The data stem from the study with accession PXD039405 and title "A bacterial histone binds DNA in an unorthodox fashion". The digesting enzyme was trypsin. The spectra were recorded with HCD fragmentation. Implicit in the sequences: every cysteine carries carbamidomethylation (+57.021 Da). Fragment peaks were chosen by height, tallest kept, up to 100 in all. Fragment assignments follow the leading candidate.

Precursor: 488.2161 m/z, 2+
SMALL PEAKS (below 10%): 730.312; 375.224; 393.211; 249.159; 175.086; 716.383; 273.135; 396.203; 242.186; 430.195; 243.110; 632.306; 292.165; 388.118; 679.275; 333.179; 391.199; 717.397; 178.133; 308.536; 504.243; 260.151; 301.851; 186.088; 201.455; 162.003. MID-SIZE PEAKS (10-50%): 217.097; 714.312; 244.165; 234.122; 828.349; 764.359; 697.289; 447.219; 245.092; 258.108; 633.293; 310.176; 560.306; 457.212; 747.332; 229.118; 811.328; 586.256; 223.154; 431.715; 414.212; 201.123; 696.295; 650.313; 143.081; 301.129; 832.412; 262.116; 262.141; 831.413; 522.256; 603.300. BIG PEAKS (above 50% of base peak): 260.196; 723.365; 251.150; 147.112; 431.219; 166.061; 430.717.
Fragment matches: y1 +K = 147.11, y2 +Y = 310.18, y3 +M[Oxidation] = 457.21, y4 +E = 586.26, y5 +Q = 714.31, y6 +N = 828.35, b2 +FN = 262.12, y2-H2O = 292.17, y3-CH4SO = 393.21, y4-CH4SO = 522.26, y5-CH4SO = 650.31, y5-H2O = 696.30, y5-NH3 = 697.29, y6-CH4SO = 764.36, y6-NH3 = 811.33, b2-NH3 = 245.09, a2 = 234.12
Proposed peptide: FNQEM[Oxidation]YK, 99%
Formula: C43H62N10O14S; Matched intensity: 32%; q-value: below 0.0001; Observed mass: 974.418 Da
Apparently also in the isolation window: IHYLNADK (2+, m/z 487.26): b2 = 251.15, y2 = 262.14, y3 = 333.18, b3 = 414.21, y4 = 447.22, y5 = 560.31, y6 = 723.37